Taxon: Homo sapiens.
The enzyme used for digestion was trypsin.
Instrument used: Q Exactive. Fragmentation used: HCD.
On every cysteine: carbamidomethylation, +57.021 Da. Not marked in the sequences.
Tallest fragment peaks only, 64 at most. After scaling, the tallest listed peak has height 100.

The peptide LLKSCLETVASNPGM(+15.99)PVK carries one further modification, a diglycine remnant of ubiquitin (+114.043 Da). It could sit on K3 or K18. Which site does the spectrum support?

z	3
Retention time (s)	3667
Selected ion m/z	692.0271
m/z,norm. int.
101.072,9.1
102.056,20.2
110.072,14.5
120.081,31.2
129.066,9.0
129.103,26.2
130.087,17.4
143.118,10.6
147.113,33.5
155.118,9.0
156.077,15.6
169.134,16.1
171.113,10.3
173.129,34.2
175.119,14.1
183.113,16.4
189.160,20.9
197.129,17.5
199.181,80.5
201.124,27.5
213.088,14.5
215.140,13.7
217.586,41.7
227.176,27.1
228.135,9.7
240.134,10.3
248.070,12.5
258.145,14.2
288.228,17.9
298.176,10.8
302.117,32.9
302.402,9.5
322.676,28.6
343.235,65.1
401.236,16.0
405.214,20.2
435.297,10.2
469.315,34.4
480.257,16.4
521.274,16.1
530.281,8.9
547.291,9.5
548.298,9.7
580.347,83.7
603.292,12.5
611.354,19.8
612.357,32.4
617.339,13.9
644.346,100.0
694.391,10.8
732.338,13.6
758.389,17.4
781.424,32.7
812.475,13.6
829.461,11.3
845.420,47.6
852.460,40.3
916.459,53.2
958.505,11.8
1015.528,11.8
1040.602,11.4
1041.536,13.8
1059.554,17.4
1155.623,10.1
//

The modification sits at K3, so the peptide is LLK(+114.04)SCLETVASNPGM(+15.99)PVK. ion(s): y3 at 343.235, y6 at 644.346 and y9 at 916.459 | fits: K3 | does not fit: K18.

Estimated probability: 99%
Peak identities:
102.056 → imm(E)
129.103 → y1-H2O
130.087 → y1-NH3
143.118 → int(VA-CO)
147.113 → y1
169.134 → int(PV-CO)
171.113 → int(VA)
173.129 → int(TV-CO)
183.113 → int(TV-H2O)
197.129 → int(PV)
199.181 → a2
201.124 → int(TV)
227.176 → b2
240.134 → int(VAS-H2O)
248.070 → int(SC)
258.145 → int(VAS)
302.117 → int(PGM(+15.99))
322.676 → y6++
343.235 → y3
469.315 → b3
521.274 → b8-H2O++
530.281 → b8++
547.291 → y5
580.347 → y6-CH4SO
603.292 → int(LK(+114.04)SC)
644.346 → y6
694.391 → y7-CH4SO
758.389 → y7
781.424 → y8-CH4SO
829.461 → b6
845.420 → y8
852.460 → y9-CH4SO
916.459 → y9
958.505 → b7
1015.528 → y10
1041.536 → b8-H2O
1059.554 → b8